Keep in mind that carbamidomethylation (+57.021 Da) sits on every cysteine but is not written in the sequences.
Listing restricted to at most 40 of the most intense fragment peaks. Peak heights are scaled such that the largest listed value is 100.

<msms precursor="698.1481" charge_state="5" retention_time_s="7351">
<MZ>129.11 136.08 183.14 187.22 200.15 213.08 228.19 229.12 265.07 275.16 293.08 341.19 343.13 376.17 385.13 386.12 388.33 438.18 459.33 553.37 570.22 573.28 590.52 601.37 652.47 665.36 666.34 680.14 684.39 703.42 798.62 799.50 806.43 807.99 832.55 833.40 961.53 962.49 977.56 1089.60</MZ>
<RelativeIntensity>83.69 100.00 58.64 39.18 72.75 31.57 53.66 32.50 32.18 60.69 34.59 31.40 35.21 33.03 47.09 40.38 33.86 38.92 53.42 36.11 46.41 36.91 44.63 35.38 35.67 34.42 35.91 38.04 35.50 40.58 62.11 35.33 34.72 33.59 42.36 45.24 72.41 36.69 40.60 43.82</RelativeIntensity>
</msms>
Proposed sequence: QVLDNLTMEKSDLEM(+15.99)QYETLQEELMALKK (low); QVLDNLTM(+15.99)EKSDLEMQYETLQEELMALKK (low)
The site of the modification is ambiguous.
Source protein: Keratin, type I cytoskeletal 9 (KRT9, P35527) | Organism: Homo sapiens | Precursor neutral mass: 3485.704 Da
Identified fragments (first sequence): 129.11 y1-18, 136.08 imm(Y), 200.15 a2, 228.19 b2, 275.16 y2, 341.19 b3, 388.33 y3, 459.33 y4, 570.22 b5, 590.52 y5, 665.36 b6-18, 703.42 y6, 798.62 y13^2, 832.55 y7, 961.53 y8, 962.49 y8 13C, 1089.60 y9

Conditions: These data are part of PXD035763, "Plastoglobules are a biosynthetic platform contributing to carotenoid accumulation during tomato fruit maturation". The biological material was derived from Solanum lycopersicum. Recorded for this sample: strain: Micro-Tom; material: fruit plastoglobules. Enzyme: trypsin. What were the spectra measured on? Orbitrap Exploris 480. Fragments were measured at unit resolution, so match them within 0.5 m/z.